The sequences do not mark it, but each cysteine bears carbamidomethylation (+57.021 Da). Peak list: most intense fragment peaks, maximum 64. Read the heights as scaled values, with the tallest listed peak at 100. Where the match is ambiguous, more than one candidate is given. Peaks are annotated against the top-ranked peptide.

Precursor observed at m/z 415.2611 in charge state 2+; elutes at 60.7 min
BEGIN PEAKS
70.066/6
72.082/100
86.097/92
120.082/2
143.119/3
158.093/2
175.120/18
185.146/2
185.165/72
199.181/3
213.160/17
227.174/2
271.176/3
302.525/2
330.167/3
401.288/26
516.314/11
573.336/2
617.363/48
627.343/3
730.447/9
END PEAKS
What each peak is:
Imm-V	72.082
Imm-L/I	86.097
y(1)-17	158.093
y(1)	175.120
a(2)	185.165
int(LL-28)	199.181
b(2)	213.160
int(LL)	227.174
y(2)-17	271.176
int(LTD)	330.167
y(3)	401.288
y(4)	516.314
y(5)	617.363
y(6)	730.447
Peptide: VLTDLLR
P(correct): 0.99
Could also be: none found
Modifications: none
Calculated mass: 828.5069 Da
Precursor mass error: +0.9 ppm
Intensity explained: 95%
Cleavages seen: 5 of 6
Observed mass: 828.508 Da
Order not fixed by the main ion series: none

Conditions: Origin (species): Microbacterium sp. Recorded for this sample: strain: HG3. Cleaved with trypsin. Mass spectrometer: Q Exactive HF.